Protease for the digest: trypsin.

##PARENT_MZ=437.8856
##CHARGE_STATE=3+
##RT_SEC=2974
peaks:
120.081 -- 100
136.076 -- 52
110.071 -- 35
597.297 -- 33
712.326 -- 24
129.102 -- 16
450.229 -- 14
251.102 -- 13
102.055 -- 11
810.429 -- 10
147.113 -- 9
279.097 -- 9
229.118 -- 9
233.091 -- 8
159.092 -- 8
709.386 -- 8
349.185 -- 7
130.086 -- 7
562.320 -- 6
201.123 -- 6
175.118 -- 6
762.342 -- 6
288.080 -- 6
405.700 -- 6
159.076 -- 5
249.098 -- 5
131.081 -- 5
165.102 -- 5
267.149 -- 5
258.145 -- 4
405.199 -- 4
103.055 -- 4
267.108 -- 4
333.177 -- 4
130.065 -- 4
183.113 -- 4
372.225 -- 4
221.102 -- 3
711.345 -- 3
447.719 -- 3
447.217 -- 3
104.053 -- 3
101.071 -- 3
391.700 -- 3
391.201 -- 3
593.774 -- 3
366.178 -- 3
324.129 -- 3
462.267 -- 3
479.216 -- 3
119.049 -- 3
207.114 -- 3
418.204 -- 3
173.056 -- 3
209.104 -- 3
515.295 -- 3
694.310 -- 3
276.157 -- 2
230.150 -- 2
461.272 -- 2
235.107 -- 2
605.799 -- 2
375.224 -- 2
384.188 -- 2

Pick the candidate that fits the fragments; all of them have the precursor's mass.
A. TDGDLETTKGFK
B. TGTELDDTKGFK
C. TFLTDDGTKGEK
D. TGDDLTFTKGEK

Best fit: D
Matched b and y ions stand at 4 for A, 4 for B, 6 for C and 10 for D.

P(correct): 0.99
Fragment matches: 102.055 is immonium E; 120.081 is immonium F; 129.102 is y1-18; 130.086 is y1-17; 131.081 is a2; 147.113 is y1; 159.076 is b2; 258.145 is y2-18; 276.157 is y2; 288.080 is GDD internal; 333.177 is y3; 461.272 is y4; 462.267 is y8(2+); 562.320 is y5; 605.799 is y11(2+); 709.386 is y6; 810.429 is y7
Probable co-eluting peptide: YDFTSSR, 2+, precursor 438.20. Ions: 175.118 is y1; 279.097 is b2; 349.185 is y3; 450.229 is y4; 597.297 is y5; 712.326 is y6